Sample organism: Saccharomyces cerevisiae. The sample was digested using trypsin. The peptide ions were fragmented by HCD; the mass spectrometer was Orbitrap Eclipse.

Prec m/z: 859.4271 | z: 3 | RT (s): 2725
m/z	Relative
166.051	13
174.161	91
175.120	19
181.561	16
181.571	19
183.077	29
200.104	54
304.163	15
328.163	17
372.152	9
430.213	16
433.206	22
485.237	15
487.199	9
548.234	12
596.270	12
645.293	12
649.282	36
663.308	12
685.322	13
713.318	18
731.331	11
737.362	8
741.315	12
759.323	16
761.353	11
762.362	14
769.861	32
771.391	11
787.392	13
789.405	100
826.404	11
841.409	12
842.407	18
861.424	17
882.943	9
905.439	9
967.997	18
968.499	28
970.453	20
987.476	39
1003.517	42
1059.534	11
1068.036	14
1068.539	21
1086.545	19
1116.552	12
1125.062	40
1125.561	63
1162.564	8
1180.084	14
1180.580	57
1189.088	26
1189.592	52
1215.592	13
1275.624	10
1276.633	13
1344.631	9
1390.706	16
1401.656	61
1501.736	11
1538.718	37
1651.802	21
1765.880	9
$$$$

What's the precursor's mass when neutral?
2575.259 Da. Working: subtract the proton mass 1.00728 from the m/z, then multiply by 3.

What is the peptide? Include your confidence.
AQQNEAK[Acetyl]ILHGEEVQPITDEER
Confidence: 0.99

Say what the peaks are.
175.120 is y1, 304.163 is y2, 433.206 is y3, 548.234 is y4, 649.282 is y5, 762.362 is y6, 430.213 is y7^2, 987.476 is y8, 1086.545 is y9, 1215.592 is y10, 1344.631 is y11, 1401.656 is y12, 1538.718 is y13, 769.861 is y13^2, 1651.802 is y14, 826.404 is y14^2, 882.943 is y15^2, 967.997 is y16^2, 1003.517 is y17^2, 1068.036 is y18^2, 1125.062 is y19^2, 1189.088 is y20^2, 200.104 is b2, 328.163 is b3, 841.409 is y7-H2O, 970.453 is y8-NH3, 485.237 is y8-H2O^2, 1068.539 is y9-H2O, 761.353 is y13-NH3^2, 1059.534 is y18-NH3^2, 1116.552 is y19-NH3^2, 1180.084 is y20-H2O^2, 1180.580 is y20-NH3^2, 183.077 is b2-NH3, 737.362 is b13-NH3^2, 372.152 is QNE internal, 968.499 is y16^2 iso1, 1125.561 is y19^2 iso1, 1189.592 is y20^2 iso1

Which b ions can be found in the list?
b2 and b3.